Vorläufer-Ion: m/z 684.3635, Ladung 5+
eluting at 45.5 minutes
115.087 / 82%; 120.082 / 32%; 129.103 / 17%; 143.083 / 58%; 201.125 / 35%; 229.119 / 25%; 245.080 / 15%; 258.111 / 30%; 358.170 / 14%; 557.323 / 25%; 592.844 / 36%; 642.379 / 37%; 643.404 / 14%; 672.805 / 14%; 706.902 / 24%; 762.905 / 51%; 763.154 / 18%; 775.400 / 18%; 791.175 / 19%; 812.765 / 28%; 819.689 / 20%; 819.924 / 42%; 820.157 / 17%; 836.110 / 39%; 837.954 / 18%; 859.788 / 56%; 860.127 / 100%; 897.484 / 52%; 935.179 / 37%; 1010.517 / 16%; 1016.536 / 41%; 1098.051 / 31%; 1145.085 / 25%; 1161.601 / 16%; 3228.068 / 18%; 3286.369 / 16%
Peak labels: 860.127: y25 3+ isotope; 115.087: a2; 143.083: b2; 859.788: y25 3+; 897.484: y26 3+; 1016.536: y29 3+; 836.110: y24 3+; 935.179: y27 3+; 642.379: y13 2+; 592.844: y12 2+; 201.125: y2-NH3; 258.111: b3; 557.323: y11 2+; 229.119: internal DL; 706.902: y14 2+; 129.103: y1-H2O; 1161.601: y22 2+; 245.080: internal DE
Possible sequences:
1) AADLDELLAALKGHDDEDLEVAGNRLEAALAAK (fairly confident)
PTMs: none | Chemical formula: C146H241N41O53 | Monoisotopic mass: 3416.7423 Da | Share of listed intensity explained: 64% | Neutral mass: 3416.781 Da | Stretches of unproven order: D5-E6, A10-L11, K12-L19, G23-K33

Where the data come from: Recorded for this sample: material: cells; genotype: wild type; treatment: electron donor: ethanol; dose: 20 mM; medium: sulfate basal medium with cobalt and vitamin B12; time: mid-exponential phase. Proteins were digested with trypsin. Data were collected with HCD fragmentation on Orbitrap Exploris 480.